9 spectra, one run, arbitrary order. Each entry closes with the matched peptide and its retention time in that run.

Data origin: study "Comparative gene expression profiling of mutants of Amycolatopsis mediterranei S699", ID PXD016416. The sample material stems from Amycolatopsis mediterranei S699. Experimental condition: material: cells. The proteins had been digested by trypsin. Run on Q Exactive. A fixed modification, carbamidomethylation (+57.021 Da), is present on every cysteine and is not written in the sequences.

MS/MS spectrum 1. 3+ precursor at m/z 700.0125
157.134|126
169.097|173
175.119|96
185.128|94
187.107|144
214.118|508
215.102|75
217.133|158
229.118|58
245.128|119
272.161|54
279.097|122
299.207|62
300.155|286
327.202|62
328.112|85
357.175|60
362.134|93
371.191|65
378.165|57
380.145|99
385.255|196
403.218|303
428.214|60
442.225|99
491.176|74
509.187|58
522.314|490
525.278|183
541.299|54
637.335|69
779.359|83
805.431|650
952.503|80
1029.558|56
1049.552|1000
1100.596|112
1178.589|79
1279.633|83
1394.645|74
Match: AAALDVYDTEPFPADHPLR, 99%
Fragment matches: 175.119 y1; 385.255 y3; 522.314 y4; 637.335 y5; 805.431 y7; 403.218 y7 2+; 952.503 y8; 1049.552 y9; 525.278 y9 2+; 1178.589 y10; 1279.633 y11; 779.359 y13 2+; 214.118 b3; 327.202 b4; 442.225 b5; 541.299 b6; 299.207 a4; 157.134 internal AL-CO; 169.097 internal PA; 185.128 internal AL; 187.107 internal DV-CO; 215.102 internal DV; 217.133 internal PF-CO; 229.118 internal LD; 245.128 internal PF; 279.097 internal YD; 300.155 internal ALD; 362.134 internal YDT-H2O; 371.191 internal AALD; 378.165 internal DVY; 380.145 internal YDT; 509.187 internal YDTE
tR = 44.7 min

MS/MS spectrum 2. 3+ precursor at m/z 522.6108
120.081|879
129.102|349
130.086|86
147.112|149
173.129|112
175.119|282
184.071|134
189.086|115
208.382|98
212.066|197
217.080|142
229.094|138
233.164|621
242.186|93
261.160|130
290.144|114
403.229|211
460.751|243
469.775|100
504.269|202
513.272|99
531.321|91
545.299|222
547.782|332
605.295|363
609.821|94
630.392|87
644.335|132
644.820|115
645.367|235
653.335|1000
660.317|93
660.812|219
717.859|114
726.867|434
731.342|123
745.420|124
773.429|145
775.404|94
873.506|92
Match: LFSETDKDKQNLK, 99%
Fragment matches: 147.112 y1; 630.392 y5; 745.420 y6; 873.506 y7; 545.299 y9 2+; 609.821 y10 2+; 653.335 y11 2+; 726.867 y12 2+; 261.160 b2; 129.102 y1-H2O; 130.086 y1-NH3; 242.186 y2-H2O; 644.335 y11-H2O 2+; 717.859 y12-H2O 2+; 233.164 a2; 189.086 internal SE-CO; 217.080 internal SE; 120.081 Imm-F
Likely co-fragmented peptide: NNQDSSFQNKIDR (3+, m/z 522.58): 175.119 y1; 229.094 b2; 290.144 y2; 403.229 y3; 531.321 y4; 645.367 y5; 773.429 y6
tR = 26.8 min

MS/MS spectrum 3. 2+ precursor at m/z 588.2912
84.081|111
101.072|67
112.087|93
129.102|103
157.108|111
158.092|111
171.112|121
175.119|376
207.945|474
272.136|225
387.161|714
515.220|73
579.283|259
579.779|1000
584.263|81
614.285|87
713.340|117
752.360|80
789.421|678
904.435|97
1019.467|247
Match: RDDGAVVSSGGR, 99%
Fragment matches: 175.119 y1; 789.421 y9; 904.435 y10; 1019.467 y11; 272.136 b2; 387.161 b3; 515.220 b5; 614.285 b6; 157.108 y1-H2O; 158.092 y1-NH3; 579.283 parent-H2O 2+; 579.779 parent-NH3 2+; 171.112 internal AV; 112.087 Imm-R-NH3
tR = 27.4 min

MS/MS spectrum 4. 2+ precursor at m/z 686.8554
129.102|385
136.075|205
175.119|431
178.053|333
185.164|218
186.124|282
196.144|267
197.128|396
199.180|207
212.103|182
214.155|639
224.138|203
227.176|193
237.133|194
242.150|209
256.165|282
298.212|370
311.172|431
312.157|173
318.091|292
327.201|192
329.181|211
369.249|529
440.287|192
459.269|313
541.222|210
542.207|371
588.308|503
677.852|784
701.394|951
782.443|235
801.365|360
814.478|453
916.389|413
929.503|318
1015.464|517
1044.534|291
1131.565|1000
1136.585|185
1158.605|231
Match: QLSDDILEQGVR, 99%
Fragment matches: 175.119 y1; 459.269 y4; 588.308 y5; 701.394 y6; 814.478 y7; 929.503 y8; 1044.534 y9; 1131.565 y10; 242.150 b2; 329.181 b3; 224.138 b2-H2O; 311.172 b3-H2O; 312.157 b3-NH3; 541.222 b5-H2O; 542.207 b5-NH3; 214.155 a2; 677.852 parent-H2O 2+; 199.180 internal IL-CO; 227.176 internal IL; 318.091 internal SDD
tR = 41.6 min

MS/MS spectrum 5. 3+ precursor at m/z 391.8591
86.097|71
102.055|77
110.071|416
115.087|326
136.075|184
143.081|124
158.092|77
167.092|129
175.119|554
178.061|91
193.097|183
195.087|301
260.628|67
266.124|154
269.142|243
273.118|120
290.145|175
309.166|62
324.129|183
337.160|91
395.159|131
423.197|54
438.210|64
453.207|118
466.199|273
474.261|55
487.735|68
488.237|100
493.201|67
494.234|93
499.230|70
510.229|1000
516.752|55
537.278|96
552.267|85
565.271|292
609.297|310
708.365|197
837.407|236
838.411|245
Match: AAGHEVVGYDR, 99%
Fragment matches: 175.119 y1; 290.145 y2; 453.207 y3; 510.229 y4; 609.297 y5; 708.365 y6; 837.407 y7; 487.735 y8 2+; 143.081 b2; 337.160 b4; 466.199 b5; 565.271 b6; 158.092 y1-NH3; 273.118 y2-NH3; 493.201 y4-NH3; 115.087 a2; 309.166 a4; 438.210 a5; 537.278 a6; 167.092 internal GH-CO; 195.087 internal GH; 266.124 internal AGH; 324.129 internal GHE; 423.197 internal GHEV; 102.055 Imm-E; 110.071 Imm-H; 136.075 Imm-Y; 838.411 y7 isotope
tR = 31.6 min

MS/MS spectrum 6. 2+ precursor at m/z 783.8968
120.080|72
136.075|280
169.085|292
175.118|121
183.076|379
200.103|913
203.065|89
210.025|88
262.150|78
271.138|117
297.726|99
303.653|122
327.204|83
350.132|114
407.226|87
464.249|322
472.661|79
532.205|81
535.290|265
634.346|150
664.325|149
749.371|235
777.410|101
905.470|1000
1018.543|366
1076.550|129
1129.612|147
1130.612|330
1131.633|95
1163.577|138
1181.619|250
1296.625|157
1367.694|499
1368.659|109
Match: AQADYIGVDVAGPYK, 99%
Fragment matches: 407.226 y3; 464.249 y4; 535.290 y5; 634.346 y6; 749.371 y7; 905.470 y9; 1018.543 y10; 1181.619 y11; 1296.625 y12; 1367.694 y13; 200.103 b2; 271.138 b3; 183.076 b2-NH3; 532.205 b5-NH3; 350.132 internal ADY; 136.075 Imm-Y
tR = 48.8 min

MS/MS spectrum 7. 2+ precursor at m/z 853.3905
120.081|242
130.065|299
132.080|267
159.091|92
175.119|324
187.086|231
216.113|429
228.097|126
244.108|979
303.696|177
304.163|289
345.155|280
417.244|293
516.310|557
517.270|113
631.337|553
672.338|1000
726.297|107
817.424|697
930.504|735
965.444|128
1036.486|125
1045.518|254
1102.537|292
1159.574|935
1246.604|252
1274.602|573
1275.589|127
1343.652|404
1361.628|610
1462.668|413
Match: GWTSDGGDLWDVLER, 90%
Fragment matches: 175.119 y1; 304.163 y2; 417.244 y3; 516.310 y4; 631.337 y5; 817.424 y6; 930.504 y7; 1045.518 y8; 1102.537 y9; 1159.574 y10; 1274.602 y11; 1361.628 y12; 1462.668 y13; 244.108 b2; 345.155 b3; 216.113 a2; 159.091 Imm-W
tR = 54.6 min

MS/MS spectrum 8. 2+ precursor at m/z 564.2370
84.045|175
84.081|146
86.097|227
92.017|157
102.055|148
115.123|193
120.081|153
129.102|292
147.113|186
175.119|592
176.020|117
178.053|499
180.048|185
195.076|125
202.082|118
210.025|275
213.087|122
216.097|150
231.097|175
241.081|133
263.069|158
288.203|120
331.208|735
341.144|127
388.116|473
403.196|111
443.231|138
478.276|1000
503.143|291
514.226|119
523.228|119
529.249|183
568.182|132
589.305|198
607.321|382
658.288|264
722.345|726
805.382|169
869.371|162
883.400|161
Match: EEM[+15.9949]DEFGVR, 99%
Fragment matches: 175.119 y1; 331.208 y3; 478.276 y4; 607.321 y5; 722.345 y6; 589.305 y5-H2O; 805.382 y7-CH4SO; 241.081 b2-H2O; 388.116 b3-H2O; 503.143 b4-H2O; 102.055 a1; 231.097 a2; 263.069 internal M[+15.9949]D; 84.045 Imm-E-H2O; 120.081 Imm-F
tR = 36.3 min

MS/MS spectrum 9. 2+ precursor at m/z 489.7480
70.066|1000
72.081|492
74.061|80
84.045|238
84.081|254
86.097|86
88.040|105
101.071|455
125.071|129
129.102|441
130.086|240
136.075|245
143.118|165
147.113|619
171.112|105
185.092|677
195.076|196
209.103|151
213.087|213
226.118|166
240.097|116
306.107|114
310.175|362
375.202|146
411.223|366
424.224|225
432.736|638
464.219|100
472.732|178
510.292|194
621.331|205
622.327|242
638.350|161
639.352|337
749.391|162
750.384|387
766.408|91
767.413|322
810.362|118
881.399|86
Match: DPQQVTYK, 99%
Fragment matches: 147.113 y1; 310.175 y2; 411.223 y3; 510.292 y4; 638.350 y5; 766.408 y6; 213.087 b2; 129.102 y1-H2O; 130.086 y1-NH3; 195.076 b2-H2O; 88.040 a1; 185.092 a2; 226.118 internal PQ; 70.066 Imm-P; 72.081 Imm-V; 74.061 Imm-T; 84.045 Imm-Q-NH3; 84.081 Imm-K-NH3; 101.071 Imm-Q; 136.075 Imm-Y
tR = 24.9 min